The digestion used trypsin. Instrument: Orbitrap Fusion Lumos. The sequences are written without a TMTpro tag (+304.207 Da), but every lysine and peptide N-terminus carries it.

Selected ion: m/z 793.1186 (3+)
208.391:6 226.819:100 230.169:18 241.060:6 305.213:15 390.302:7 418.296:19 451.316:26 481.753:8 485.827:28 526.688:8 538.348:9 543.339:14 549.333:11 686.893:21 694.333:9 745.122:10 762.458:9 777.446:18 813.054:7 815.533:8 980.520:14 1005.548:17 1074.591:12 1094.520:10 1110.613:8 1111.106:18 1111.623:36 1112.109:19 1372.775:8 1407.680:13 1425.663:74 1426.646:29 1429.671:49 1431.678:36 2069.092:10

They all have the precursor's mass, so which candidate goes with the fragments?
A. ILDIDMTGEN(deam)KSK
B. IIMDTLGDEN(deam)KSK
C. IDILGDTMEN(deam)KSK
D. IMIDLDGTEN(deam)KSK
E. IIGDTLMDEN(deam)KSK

Final answer: D, IMIDLDGTEN(deam)KSK.

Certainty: near certain
Assigned peaks:
485.827  y3^2+
451.316  y1
686.893  y7^2+
418.296  b1
777.446  b4
1005.548  b6
305.213  tag ion
980.520  y12^2+
543.339  y4^2+
1407.680  b10
549.333  b2
538.348  y2
1372.775  y7
390.302  a1